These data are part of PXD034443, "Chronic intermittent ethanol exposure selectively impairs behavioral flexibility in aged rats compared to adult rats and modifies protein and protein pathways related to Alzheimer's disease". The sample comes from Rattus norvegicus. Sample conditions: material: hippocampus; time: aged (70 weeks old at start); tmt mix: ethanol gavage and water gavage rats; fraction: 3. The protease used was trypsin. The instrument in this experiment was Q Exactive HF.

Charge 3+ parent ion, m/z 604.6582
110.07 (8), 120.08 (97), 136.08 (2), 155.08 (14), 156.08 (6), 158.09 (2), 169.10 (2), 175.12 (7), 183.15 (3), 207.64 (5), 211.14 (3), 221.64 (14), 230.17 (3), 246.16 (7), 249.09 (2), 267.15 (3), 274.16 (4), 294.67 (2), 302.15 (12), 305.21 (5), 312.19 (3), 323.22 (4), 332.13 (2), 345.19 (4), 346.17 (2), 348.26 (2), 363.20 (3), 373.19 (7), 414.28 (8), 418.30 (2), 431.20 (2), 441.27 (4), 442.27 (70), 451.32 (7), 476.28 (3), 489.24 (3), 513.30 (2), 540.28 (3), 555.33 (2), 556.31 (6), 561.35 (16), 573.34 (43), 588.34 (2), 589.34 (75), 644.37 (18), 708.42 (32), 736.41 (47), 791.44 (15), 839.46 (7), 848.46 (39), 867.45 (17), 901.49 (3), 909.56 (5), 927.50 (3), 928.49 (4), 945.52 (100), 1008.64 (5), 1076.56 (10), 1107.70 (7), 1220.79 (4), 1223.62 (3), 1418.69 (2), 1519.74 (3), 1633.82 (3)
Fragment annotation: 110.07: imm. H; 120.08: imm. F; 155.08: internal PG; 158.09: y1-NH3; 169.10: internal AP; 175.12: y1; 183.15: internal PL-CO; 211.14: internal PL; 221.64: b1²⁺; 302.15: internal PGF; 305.21: tag ion; 312.19: internal PLT; 345.19: y3-H2O; 346.17: y3-NH3; 363.20: y3; 373.19: internal PGFA; 414.28: a1; 442.27: b1; 476.28: y4; 555.33: y5-H2O; 556.31: y5-NH3; 561.35: a2; 573.34: y5; 589.34: b2; 644.37: y6; 708.42: a3; 736.41: b3; 791.44: y7; 839.46: a4; 848.46: y8; 867.45: b4; 927.50: y9-H2O; 928.49: y9-NH3; 945.52: y9; 1076.56: y10; 1223.62: y11
Putative IDs: {"[TMTpro]-HFFMPGFAPLTSR": "confident"}
PTMs: a TMTpro tag on the N-terminus | Molecular formula: C80[13C]7H127N19[15N]2O19S | Monoisotopic mass: 1810.9513 Da | Error: +0.8 ppm | Matched intensity: 88% | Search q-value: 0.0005 | Neutral mass: 1810.953 Da | Specificity: one end was not made by the enzyme